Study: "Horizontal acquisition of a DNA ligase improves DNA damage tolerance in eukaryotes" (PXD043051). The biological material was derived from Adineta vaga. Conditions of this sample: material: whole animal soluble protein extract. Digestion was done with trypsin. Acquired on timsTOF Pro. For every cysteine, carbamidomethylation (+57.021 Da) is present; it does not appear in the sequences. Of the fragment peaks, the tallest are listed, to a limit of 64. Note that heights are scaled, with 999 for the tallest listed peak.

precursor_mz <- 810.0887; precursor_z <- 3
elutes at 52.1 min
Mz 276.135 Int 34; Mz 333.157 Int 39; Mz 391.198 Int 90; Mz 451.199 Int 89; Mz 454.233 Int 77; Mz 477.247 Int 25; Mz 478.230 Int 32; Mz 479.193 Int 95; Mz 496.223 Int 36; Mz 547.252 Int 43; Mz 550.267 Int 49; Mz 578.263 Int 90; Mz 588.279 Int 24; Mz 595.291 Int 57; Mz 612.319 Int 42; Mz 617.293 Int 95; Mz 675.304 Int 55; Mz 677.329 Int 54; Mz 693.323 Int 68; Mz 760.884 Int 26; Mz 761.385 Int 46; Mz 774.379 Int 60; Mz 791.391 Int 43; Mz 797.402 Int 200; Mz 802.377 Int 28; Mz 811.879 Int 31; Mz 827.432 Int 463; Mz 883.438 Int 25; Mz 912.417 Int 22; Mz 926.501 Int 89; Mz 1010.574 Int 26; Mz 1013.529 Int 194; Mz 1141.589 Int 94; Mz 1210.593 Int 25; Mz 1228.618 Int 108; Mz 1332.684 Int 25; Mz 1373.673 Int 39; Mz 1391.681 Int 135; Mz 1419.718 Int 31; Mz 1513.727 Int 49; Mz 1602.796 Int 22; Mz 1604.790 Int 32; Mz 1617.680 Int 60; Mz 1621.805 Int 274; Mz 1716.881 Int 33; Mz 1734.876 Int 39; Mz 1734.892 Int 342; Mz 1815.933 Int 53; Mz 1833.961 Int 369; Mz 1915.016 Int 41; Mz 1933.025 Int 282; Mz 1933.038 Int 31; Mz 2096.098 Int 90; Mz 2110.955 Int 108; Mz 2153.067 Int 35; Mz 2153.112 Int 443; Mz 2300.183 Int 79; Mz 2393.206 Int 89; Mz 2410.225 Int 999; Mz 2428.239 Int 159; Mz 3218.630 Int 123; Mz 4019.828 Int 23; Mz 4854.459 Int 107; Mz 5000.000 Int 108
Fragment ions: b2 = 276.135, b3 = 333.157, b4-17 = 479.193, b4 = 496.223, b5-17 = 578.263, b5 = 595.291, b6-17 = 677.329, y13(2+) = 760.884, y13(2+) 13C = 761.385, y6 = 797.402, y20-18(2+) = 1141.589, y11 = 1332.684, y12 = 1419.718, y14-17 = 1604.790, y14 = 1621.805, y15-18 = 1716.881, y15 = 1734.892, y16-18 = 1815.933, y16 = 1833.961, y17-18 = 1915.016, y17 = 1933.025, y18 = 2096.098, y19 = 2153.112, y20 = 2300.183, precursor = 2428.239
ID: QFGYVVLTTSHGILDHEEARR
Conf.: 0.99
Formula: C107H166N32O33
Bonds covered: 11 of 20
Precursor neutral mass: 2427.244 Da